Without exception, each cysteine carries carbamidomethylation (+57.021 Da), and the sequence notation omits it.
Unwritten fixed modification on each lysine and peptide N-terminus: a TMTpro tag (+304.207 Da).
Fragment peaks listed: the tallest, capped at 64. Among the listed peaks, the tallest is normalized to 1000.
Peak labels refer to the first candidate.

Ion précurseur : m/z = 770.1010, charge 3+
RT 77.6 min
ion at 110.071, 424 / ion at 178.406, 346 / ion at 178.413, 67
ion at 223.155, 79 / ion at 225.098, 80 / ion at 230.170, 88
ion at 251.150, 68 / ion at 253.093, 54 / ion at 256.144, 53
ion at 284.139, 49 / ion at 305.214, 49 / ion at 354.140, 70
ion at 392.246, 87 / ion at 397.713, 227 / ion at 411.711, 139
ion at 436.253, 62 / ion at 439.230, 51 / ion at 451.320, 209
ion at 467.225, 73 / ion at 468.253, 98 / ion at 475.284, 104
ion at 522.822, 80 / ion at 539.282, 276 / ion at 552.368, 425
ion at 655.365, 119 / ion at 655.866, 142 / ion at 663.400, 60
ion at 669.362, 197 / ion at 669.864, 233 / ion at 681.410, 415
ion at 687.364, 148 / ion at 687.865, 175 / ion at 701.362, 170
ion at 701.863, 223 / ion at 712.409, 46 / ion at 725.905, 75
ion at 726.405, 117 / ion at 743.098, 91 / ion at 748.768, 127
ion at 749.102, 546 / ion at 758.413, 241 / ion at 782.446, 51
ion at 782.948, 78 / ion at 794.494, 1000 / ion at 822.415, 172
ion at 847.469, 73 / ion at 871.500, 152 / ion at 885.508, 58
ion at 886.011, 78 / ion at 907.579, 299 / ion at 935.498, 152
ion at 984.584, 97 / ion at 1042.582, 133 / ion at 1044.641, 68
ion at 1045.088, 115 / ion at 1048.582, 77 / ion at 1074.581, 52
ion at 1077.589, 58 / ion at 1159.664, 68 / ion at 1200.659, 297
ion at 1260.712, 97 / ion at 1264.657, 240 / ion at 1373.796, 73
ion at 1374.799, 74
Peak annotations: 110.07 -> Imm-H, 223.16 -> internal HI-28, 225.10 -> internal DH-28, 251.15 -> internal HI, 253.09 -> internal DH, 256.14 -> internal PW-28, 284.14 -> internal PW, 305.21 -> intact tag, 354.14 -> internal TDH, 392.25 -> b1, 451.32 -> y1, 467.23 -> internal LTDH, 475.28 -> b2-64, 522.82 -> y6^2, 539.28 -> b2, 552.37 -> y2, 663.40 -> y3-18, 681.41 -> y3, 701.36 -> b9^2, 701.86 -> b9^2+i, 748.77 -> p-64^3, 758.41 -> b4-64, 794.49 -> y4, 822.42 -> b4, 871.50 -> b5-64, 885.51 -> y12^2, 886.01 -> y12^2+i, 907.58 -> y5, 935.50 -> b5, 984.58 -> b6-64, 1044.64 -> y6, 1048.58 -> b6, 1159.66 -> y7, 1200.66 -> b8-64, 1260.71 -> y8, 1264.66 -> b8, 1373.80 -> y9, 1374.80 -> y9+i
Candidates: {"SM(+15.99)PWILTDHILETK": 0.99}
Intensity explained: 65% | Cleavages seen: 12 of 13 | Observed mass: 2307.281 Da | Peptide ends: one end was not made by the enzyme

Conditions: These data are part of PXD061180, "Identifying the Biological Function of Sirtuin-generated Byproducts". Sample species: Homo sapiens. Conditions of this sample: strain: HCT116; material: cell lysate; extract: soluble fraction after 48-58 °C heat gradient; multiplexed treatments: water control, O-acetyl-ADP-ribose, ADP-ribose, nicotinamide, NAD, AMP (1 mM each). Digestion enzyme: trypsin. Setup: Orbitrap Fusion Lumos, HCD.